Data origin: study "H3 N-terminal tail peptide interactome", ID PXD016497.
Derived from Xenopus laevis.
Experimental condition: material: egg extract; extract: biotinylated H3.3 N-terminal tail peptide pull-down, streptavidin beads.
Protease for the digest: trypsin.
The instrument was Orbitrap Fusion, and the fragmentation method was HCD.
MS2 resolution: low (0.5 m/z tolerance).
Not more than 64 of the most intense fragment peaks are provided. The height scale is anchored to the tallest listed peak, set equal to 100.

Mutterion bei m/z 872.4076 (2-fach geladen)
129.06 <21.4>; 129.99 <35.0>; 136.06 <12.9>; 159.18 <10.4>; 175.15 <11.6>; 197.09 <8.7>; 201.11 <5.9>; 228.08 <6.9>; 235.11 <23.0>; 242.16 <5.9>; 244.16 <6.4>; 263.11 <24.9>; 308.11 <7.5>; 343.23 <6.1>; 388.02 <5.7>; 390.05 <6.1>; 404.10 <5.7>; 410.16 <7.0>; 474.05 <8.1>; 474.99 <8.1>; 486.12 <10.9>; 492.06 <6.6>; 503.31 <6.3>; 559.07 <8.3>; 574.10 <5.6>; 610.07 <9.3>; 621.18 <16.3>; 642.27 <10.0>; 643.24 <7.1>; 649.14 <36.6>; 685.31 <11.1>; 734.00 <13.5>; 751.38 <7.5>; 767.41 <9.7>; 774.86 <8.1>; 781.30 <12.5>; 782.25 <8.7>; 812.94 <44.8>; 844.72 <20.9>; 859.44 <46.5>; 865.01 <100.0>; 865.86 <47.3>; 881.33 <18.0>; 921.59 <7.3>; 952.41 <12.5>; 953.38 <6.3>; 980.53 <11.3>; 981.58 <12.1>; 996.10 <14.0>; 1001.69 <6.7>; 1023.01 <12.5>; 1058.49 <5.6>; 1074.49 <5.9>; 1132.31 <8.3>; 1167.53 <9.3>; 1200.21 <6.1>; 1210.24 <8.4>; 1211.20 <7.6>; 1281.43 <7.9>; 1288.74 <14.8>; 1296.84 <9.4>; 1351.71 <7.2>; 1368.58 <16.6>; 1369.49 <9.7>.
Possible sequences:
- DFLSNSQAFLEEESK (99%)
Mods: none; Molecular formula: C76H114N18O29; Calculated mass: 1742.7999 Da; Precursor error: +0.4 ppm; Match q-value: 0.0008; Measured neutral mass: 1742.801 Da; Order not shown by the fragments: D1-F2, S6-Q7, F9-L10, E12-K15
Ion assignments:
129.99 → y1-NH3
263.11 → b2
235.11 → a2
129.06 → y1-H2O
881.33 → y7
1368.58 → y12
621.18 → y5
952.41 → y8
1369.49 → y12 isotope
1167.53 → y10
559.07 → b5-H2O
1281.43 → y11
492.06 → y4
953.38 → y8 isotope